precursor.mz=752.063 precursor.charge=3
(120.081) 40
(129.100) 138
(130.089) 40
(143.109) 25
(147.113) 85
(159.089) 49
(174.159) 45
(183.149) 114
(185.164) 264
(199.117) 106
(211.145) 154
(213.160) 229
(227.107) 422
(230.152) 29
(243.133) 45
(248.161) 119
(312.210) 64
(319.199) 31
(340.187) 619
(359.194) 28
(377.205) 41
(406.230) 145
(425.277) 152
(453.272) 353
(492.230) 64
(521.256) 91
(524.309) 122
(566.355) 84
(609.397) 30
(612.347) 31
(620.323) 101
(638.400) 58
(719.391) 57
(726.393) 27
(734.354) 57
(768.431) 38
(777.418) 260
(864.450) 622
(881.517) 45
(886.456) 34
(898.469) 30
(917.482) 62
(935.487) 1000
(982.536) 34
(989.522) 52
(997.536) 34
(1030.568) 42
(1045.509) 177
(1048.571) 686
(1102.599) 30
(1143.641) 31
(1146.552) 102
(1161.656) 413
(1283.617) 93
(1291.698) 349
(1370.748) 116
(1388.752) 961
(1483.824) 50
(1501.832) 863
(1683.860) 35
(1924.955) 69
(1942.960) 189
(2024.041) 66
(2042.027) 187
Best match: VLVATSSSLLHTPVDLEN[+0.9840]ETK 0.99
Modifications: deamidation on N18
Bonds covered: 10 of 20
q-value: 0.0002
Neutral mass: 2253.167 Da
Residues whose order the peaks leave open: V1-L2, A4-L10, P13-D15, L16-E17
Labelled peaks:
130.089	y1-NH3
147.113	y1
185.164	a2
213.160	b2
230.152	y2-H2O
248.161	y2
359.194	y3-H2O
377.205	y3
492.230	y4
734.354	y6
1045.509	y9
1146.552	y10
1283.617	y11
1924.955	y18-H2O
1942.960	y18
2042.027	y19

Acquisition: Digestion was done with trypsin.